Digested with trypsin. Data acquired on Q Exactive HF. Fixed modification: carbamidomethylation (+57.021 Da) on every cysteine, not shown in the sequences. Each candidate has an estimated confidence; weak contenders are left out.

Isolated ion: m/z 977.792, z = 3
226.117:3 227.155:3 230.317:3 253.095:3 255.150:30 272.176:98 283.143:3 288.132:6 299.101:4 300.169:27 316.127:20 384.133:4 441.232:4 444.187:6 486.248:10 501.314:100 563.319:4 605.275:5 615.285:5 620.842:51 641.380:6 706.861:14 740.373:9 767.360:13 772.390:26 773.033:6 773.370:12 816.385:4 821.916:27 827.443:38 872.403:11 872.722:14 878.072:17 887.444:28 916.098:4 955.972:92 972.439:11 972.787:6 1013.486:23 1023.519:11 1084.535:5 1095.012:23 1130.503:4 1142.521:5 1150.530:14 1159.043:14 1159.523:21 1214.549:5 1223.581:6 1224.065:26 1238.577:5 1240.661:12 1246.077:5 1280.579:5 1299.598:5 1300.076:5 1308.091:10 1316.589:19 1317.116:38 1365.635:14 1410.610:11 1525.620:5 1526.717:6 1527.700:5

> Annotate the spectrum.
int DH 253.10 | a2 272.18 | int WE-CO 288.13 | b2 300.17 | int WE 316.13 | int DHM 384.13 | int WEQ 444.19 | b3 486.25 | y5 501.31 | b4 615.29 | y13++ 620.84 | y15++ 706.86 | y16++ 772.39 | y17++ 821.92 | y9 827.44 | y24+++ 878.07 | y18++ 887.44 | y19++ 955.97 | y20++ 1013.49 | y11-NH3 1023.52 | y21++ 1095.01 | y22-NH3++ 1150.53 | y22++ 1159.04 | y23-H2O++ 1214.55 | y23++ 1223.58 | y13 1240.66 | y24-NH3++ 1308.09 | y24++ 1316.59 | y16-NH3 1526.72

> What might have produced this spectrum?
WIWEQYDHMVMGDTVGRPGGDAGVVR - near certain